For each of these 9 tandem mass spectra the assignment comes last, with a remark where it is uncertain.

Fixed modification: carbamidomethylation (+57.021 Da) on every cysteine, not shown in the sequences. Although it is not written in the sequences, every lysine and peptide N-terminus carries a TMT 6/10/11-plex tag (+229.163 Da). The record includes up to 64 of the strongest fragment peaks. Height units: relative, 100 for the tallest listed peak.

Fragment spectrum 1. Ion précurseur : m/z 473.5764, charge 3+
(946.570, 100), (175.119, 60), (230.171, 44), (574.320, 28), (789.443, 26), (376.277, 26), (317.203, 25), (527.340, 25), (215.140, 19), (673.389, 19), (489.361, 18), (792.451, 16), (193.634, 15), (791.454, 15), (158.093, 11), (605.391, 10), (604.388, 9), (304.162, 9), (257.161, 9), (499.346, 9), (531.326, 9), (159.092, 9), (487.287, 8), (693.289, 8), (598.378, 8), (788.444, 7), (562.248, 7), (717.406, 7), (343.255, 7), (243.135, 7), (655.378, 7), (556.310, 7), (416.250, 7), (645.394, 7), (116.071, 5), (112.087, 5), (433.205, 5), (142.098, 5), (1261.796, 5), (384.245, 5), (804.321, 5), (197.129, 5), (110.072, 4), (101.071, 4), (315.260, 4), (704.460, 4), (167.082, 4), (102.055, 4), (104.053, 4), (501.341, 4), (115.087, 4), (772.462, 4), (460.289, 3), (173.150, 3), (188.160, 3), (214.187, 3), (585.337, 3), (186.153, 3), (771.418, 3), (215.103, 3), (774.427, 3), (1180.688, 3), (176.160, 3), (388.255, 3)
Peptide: SPLAQMEEER, 99%
Elemental formula: C56[13C]4H100N15[15N]O21S; Precursor error: -0.0 ppm; Matched intensity: 33%; Cleavages seen: 8 of 9
Ions assigned:
  175.119 y1
  304.162 y2
  433.205 y3
  562.248 y4
  693.289 y5
  317.203 b1
  527.340 b3
  598.378 b4
  158.093 y1-NH3
  804.321 y6-NH3
  499.346 a3
  101.071 immonium Q
  102.055 immonium E
  104.053 immonium M
  112.087 immonium R-NH3
  230.171 tag ion

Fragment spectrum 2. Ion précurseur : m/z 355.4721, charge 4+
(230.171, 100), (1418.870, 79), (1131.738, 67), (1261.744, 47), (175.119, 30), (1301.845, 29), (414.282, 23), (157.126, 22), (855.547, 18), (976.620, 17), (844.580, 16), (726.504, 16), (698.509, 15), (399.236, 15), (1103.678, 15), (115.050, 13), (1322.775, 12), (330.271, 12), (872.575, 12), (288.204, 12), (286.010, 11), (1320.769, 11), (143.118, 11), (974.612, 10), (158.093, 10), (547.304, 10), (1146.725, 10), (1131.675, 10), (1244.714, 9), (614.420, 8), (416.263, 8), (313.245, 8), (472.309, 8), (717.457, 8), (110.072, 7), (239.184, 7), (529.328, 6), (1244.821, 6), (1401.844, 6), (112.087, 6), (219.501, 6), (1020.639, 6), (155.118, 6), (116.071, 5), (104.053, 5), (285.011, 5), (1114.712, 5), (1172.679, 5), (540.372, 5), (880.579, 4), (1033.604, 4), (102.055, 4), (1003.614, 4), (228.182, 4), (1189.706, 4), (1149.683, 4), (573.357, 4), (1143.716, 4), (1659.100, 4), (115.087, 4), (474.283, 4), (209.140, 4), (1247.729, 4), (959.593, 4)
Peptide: RKEMQLR, 99%
Elemental formula: C55[13C]8H113N17[15N]2O15S; Precursor error: -0.0 ppm; Matched intensity: 44%; Cleavages seen: 5 of 6
Ions assigned:
  175.119 y1
  288.204 y2
  416.263 y3
  547.304 y4
  1033.604 y6
  872.575 b3
  1003.614 b4
  1131.675 b5
  158.093 y1-NH3
  399.236 y3-NH3
  726.504 b2-NH3
  855.547 b3-NH3
  844.580 a3
  1103.678 a5
  1418.870 parent
  102.055 immonium E
  104.053 immonium M
  112.087 immonium R-NH3
  230.171 tag ion

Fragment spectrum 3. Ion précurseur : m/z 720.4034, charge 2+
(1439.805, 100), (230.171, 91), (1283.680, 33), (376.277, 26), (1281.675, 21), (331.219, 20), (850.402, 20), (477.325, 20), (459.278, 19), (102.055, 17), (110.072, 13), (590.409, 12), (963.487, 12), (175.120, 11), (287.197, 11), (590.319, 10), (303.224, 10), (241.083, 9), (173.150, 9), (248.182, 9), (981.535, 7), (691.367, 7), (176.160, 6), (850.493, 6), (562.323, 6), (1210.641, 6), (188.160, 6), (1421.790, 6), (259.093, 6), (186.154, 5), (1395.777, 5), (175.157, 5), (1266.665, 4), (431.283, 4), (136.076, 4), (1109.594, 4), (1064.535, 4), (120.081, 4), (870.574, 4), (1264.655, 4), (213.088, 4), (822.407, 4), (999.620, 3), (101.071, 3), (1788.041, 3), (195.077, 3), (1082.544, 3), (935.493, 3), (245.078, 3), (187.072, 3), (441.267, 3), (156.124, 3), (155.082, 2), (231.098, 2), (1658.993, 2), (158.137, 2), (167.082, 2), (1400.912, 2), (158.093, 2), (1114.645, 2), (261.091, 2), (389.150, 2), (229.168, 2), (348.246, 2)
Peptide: TQMEMLTK, 99%
Elemental formula: C56[13C]8H112N12[15N]2O18S2; Precursor error: -0.5 ppm; Matched intensity: 63%; Cleavages seen: 6 of 7
Ions assigned:
  376.277 y1
  477.325 y2
  590.409 y3
  850.493 y5
  981.535 y6
  1109.594 y7
  331.219 b1
  459.278 b2
  590.319 b3
  850.402 b5
  963.487 b6
  1064.535 b7
  441.267 b2-H2O
  303.224 a1
  431.283 a2
  562.323 a3
  822.407 a5
  935.493 a6
  1439.805 parent
  389.150 internal QME
  101.071 immonium Q
  102.055 immonium E
  230.171 tag ion

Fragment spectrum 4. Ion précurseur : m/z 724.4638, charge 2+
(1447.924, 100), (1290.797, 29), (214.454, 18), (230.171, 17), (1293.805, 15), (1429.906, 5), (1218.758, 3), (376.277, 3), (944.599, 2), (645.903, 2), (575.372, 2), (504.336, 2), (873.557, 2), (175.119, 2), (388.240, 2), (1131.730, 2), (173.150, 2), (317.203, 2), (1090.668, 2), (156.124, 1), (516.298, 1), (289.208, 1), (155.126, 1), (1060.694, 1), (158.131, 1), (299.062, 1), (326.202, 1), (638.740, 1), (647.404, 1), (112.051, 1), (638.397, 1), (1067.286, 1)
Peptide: SAQKAQK, 90%
Elemental formula: C55[13C]12H117N14[15N]3O17; Precursor error: +0.2 ppm; Matched intensity: 61%; Cleavages seen: 6 of 6
Ions assigned:
  376.277 y1
  504.336 y2
  575.372 y3
  1060.694 y5
  1131.730 y6
  317.203 b1
  388.240 b2
  516.298 b3
  873.557 b4
  944.599 b5
  289.208 a1
  1447.924 parent
  230.171 tag ion

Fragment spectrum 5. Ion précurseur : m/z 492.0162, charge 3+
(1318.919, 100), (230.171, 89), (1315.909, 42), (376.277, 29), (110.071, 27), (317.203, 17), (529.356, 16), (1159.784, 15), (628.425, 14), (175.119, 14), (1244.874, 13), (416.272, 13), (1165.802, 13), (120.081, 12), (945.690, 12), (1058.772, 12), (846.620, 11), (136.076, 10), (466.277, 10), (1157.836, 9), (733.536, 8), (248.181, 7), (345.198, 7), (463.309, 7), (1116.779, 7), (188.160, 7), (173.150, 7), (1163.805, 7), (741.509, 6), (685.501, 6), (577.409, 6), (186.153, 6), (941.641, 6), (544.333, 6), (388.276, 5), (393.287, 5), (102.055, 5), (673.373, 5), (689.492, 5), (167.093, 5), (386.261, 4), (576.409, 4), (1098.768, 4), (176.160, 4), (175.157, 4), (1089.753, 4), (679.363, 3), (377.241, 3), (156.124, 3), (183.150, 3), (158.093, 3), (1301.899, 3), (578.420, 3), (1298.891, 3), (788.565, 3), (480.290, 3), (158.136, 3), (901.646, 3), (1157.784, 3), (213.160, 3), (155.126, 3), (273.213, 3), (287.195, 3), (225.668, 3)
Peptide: SVLVIKK, 99%
Elemental formula: C61[13C]12H131N12[15N]3O15; Precursor error: +0.3 ppm; Matched intensity: 36%; Cleavages seen: 6 of 6
Ions assigned:
  376.277 y1
  733.536 y2
  846.620 y3
  945.690 y4
  1058.772 y5
  1157.836 y6
  317.203 b1
  416.272 b2
  529.356 b3
  628.425 b4
  741.509 b5
  1098.768 b6
  388.276 a2
  230.171 tag ion

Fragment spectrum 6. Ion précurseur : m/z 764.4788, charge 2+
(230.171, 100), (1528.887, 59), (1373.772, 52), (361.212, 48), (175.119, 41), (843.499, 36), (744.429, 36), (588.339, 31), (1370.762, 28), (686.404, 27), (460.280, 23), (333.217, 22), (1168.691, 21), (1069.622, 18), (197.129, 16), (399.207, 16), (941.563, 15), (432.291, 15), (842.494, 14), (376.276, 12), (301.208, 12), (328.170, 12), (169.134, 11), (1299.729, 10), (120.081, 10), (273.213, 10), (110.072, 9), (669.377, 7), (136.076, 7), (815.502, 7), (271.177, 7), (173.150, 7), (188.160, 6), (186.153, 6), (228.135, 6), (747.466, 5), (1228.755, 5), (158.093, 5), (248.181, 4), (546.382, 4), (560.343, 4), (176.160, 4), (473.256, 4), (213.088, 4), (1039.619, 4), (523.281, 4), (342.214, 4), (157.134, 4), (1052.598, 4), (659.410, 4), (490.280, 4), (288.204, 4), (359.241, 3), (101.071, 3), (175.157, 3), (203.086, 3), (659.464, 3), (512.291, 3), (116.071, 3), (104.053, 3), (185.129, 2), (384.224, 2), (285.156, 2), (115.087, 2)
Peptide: APGSVVELLGK, 60%; alternatively none of these, 40%
Ions assigned:
  376.276 y1
  546.382 y3
  659.464 y4
  301.208 b1
  273.213 a1
  230.171 tag ion

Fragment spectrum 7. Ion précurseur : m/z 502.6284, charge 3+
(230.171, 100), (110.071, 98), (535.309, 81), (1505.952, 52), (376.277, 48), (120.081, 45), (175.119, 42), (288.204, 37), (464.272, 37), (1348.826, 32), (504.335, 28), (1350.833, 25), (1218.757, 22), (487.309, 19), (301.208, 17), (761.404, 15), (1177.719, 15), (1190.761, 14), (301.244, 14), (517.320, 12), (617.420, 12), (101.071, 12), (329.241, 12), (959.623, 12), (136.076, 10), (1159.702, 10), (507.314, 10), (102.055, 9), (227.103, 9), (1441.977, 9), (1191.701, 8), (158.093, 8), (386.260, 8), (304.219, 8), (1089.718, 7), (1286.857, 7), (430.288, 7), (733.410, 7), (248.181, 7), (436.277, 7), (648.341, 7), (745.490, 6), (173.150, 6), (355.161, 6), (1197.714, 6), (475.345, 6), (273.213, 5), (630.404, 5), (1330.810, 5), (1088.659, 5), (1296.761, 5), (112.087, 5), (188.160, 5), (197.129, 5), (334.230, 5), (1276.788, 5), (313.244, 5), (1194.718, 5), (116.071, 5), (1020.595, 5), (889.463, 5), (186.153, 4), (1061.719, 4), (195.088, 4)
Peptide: AYAPEQLQK, 99%
Elemental formula: C63[13C]8H114N14[15N]2O19; Precursor error: -1.4 ppm; Matched intensity: 41%; Cleavages seen: 7 of 8
Ions assigned:
  376.277 y1
  504.335 y2
  617.420 y3
  301.208 b1
  464.272 b2
  535.309 b3
  761.404 b5
  889.463 b6
  487.309 y2-NH3
  273.213 a1
  436.277 a2
  507.314 a3
  733.410 a5
  355.161 internal PEQ
  101.071 immonium Q
  102.055 immonium E
  136.076 immonium Y
  230.171 tag ion

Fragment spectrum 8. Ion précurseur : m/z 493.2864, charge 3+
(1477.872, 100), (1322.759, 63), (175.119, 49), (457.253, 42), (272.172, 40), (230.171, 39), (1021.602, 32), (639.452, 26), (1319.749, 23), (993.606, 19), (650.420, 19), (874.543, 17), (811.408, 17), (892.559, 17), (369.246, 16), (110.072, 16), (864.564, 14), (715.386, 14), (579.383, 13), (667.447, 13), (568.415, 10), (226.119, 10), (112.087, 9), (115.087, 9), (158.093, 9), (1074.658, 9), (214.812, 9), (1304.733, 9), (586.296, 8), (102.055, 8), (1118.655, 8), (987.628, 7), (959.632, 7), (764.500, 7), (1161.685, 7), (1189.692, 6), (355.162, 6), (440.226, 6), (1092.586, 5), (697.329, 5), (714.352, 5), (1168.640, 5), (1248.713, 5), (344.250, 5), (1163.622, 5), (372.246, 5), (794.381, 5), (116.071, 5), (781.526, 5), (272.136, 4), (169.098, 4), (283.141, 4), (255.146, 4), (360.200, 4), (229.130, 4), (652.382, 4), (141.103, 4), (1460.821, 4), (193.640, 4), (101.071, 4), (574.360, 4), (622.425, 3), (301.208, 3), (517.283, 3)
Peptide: RPLAPQEPANR, 99%
Elemental formula: C61[13C]4H109N20[15N]O18; Precursor error: +0.7 ppm; Matched intensity: 52%; Cleavages seen: 8 of 10
Ions assigned:
  175.119 y1
  360.200 y3
  457.253 y4
  229.130 y4^2+
  586.296 y5
  714.352 y6
  811.408 y7
  1092.586 y10
  193.640 b1^2+
  667.447 b4
  764.500 b5
  892.559 b6
  1021.602 b7
  1118.655 b8
  1189.692 b9
  158.093 y1-NH3
  272.136 y2-NH3
  440.226 y4-NH3
  697.329 y6-NH3
  794.381 y7-NH3
  579.383 b3-NH3
  650.420 b4-NH3
  874.543 b6-H2O
  568.415 a3
  639.452 a4
  864.564 a6
  993.606 a7
  283.141 internal PAN
  355.162 internal PQE
  101.071 immonium Q
  102.055 immonium E
  112.087 immonium R-NH3
  230.171 tag ion

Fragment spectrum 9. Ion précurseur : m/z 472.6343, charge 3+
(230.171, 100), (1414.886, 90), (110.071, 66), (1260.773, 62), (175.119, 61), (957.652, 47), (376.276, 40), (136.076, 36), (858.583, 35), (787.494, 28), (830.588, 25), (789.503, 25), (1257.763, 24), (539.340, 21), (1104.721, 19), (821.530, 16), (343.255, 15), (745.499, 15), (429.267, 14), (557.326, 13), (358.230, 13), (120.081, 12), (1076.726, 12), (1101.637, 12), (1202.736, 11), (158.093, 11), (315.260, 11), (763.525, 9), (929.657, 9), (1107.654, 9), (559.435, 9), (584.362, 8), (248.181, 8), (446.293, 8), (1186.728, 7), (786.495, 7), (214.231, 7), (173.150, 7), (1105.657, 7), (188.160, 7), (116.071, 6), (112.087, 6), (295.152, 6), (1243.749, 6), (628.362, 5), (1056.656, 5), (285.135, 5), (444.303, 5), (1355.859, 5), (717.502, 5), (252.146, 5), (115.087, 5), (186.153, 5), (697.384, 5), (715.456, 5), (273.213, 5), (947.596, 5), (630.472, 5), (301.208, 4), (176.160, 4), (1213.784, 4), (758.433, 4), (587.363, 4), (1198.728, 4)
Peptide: AKSIVFHR, 99%
Elemental formula: C60[13C]8H112N16[15N]2O14; Precursor error: -0.3 ppm; Matched intensity: 42%; Cleavages seen: 7 of 7
Ions assigned:
  175.119 y1
  758.433 y6
  301.208 b1
  745.499 b3
  858.583 b4
  957.652 b5
  1104.721 b6
  158.093 y1-NH3
  295.152 y2-NH3
  273.213 a1
  630.472 a2
  717.502 a3
  830.588 a4
  929.657 a5
  1076.726 a6
  110.071 immonium H
  112.087 immonium R-NH3
  120.081 immonium F
  230.171 tag ion

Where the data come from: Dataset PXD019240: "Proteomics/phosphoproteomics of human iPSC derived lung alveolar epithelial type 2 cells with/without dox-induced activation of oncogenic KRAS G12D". Taxonomy: Homo sapiens. The proteins were cleaved with trypsin. The spectra were recorded on Q Exactive HF-X. Fragment peaks have been charge-reduced to 1+ wherever their charge could be determined.